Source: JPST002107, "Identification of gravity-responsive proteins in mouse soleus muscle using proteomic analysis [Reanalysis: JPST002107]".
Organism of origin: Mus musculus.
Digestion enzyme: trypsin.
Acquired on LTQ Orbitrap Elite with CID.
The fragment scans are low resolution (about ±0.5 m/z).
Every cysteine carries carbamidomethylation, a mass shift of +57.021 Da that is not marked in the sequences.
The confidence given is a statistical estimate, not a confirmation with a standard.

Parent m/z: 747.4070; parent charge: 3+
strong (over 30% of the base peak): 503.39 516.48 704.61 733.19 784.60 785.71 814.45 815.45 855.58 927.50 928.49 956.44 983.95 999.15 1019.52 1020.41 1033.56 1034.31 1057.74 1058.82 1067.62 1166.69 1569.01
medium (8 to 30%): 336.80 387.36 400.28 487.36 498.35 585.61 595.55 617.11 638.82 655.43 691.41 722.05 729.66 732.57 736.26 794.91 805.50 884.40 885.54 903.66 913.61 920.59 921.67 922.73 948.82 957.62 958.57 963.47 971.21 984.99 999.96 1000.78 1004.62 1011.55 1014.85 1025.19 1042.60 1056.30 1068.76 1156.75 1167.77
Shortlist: {"ILTERGYSFVTTAEREIVR": "secure, 99%"}
Mods: none | Molecular formula: C99H162N28O31 | Theoretical neutral mass: 2239.1961 Da | Precursor neutral mass: 2239.199 Da | Order not fixed by the main ion series: I1-T3, E4-R5, G6-Y7, T12-E14
Fragment annotation: 336.80 = y5^2; 387.36 = y3; 487.36 = y8^2; 498.35 = y4-H2O; 516.48 = y4; 595.55 = y15^3 or b5-H2O; 638.82 = y16^3; 655.43 = y5-NH3; 704.61 = y12^2; 805.50 = y14-H2O^2 or a7; 814.45 = y14^2; 920.59 = b8; 921.67 = b8 isotope; 927.50 = b16^2; 983.95 = b17^2; 1033.56 = b18^2; 1067.62 = b9; 1068.76 = b9 isotope; 1156.75 = y10-NH3; 1166.69 = b10; 1167.77 = b10 isotope; 1569.01 = b14